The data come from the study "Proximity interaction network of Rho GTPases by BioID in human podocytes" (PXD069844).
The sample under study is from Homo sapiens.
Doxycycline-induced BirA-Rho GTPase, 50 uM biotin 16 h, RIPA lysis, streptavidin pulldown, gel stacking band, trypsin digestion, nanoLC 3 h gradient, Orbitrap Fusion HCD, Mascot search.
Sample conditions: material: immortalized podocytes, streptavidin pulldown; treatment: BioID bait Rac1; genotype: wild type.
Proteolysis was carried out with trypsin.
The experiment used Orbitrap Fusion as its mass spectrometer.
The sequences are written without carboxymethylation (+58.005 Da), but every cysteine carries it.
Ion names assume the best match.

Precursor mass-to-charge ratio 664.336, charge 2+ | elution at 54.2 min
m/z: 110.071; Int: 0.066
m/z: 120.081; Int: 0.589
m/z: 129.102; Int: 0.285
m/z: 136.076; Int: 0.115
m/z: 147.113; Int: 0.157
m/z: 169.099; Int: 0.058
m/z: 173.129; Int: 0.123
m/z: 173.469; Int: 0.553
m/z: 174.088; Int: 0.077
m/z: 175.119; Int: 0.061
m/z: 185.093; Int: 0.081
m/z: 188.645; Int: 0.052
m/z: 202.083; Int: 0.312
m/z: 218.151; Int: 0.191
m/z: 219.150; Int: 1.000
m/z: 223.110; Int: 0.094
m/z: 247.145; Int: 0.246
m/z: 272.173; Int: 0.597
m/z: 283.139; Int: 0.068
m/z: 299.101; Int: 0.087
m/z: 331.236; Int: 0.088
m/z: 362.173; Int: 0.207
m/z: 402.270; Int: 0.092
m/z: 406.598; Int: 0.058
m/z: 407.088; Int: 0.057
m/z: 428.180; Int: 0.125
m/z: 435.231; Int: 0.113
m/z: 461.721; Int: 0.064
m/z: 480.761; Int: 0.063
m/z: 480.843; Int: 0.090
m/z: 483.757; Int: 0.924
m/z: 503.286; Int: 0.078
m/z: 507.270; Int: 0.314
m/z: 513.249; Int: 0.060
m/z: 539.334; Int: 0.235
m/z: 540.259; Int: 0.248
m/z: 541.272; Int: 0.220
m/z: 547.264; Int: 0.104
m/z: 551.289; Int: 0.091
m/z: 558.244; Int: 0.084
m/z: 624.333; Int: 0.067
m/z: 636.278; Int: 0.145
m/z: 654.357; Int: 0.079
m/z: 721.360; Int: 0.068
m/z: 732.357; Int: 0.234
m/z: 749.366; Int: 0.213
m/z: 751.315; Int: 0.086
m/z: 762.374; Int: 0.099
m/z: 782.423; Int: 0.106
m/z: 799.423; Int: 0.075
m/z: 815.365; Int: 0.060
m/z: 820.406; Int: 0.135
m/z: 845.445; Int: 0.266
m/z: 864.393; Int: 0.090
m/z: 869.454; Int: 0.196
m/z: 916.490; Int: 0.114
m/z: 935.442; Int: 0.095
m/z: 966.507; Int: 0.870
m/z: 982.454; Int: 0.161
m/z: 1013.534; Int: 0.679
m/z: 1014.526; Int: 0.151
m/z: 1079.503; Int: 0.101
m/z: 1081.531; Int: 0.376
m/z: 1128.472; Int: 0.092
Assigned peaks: H immonium 110.071, F immonium 120.081, y(1)-H2O 129.102, y(1) 147.113, int PS 185.093, y(2) 218.151, a(2) 219.150, b(2) 247.145, y(3) 331.236, b(3) 362.173, y(4) 402.270, int DPSQ 428.180, y(8)^2 435.231, y(9)^2 483.757, y(5) 539.334, y(10)^2 541.272, int PSQDHA 636.278, y(6) 654.357, y(7) 782.423, y(8) 869.454, y(9) 966.507, y(10) 1081.531
Suggested sequence: FVDPSQDHALAK (99%)
Formula: C59H90N16O19 | Calculated monoisotopic mass: 1326.6568 Da | Bonds covered: 10 of 11 | From protein: Afadin (AFDN, P55196) | Protein's organism: Homo sapiens | Residues the ladder does not order: F1-V2